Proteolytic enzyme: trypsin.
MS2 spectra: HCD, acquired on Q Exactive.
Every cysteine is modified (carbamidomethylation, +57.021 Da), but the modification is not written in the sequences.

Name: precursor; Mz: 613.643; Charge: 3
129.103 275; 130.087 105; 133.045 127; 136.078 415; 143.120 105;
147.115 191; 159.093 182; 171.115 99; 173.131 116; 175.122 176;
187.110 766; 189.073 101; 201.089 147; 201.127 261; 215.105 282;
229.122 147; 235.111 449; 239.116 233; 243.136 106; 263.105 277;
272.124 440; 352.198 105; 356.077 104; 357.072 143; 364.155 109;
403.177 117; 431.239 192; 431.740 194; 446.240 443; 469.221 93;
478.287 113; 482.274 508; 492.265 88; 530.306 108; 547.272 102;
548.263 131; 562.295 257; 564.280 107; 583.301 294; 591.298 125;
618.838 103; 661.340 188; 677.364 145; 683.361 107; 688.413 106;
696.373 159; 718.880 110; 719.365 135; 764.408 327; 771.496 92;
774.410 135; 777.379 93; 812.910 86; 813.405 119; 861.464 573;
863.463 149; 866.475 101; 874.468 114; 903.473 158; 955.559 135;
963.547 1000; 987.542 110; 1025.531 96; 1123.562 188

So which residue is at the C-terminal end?
That is arginine (R).

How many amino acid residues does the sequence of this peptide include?
Its length is 17 residues.

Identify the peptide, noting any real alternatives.
DVGMAELCPGLLHPSSR - secure, 99%

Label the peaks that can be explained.
133.045: immonium C(cam) | 175.122: y1 | 187.110: a2 | 215.105: b2 | 272.124: b3 | 446.240: y4 | 482.274: y9++ | 562.295: y10++ | 583.301: y5 | 618.838: y11++ | 683.361: y12++ | 696.373: y6 | 718.880: y13++ | 812.910: y15++ | 813.405: y15++ M+1 | 866.475: y8 | 963.547: y9 | 1123.562: y10

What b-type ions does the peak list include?
b2 and b3.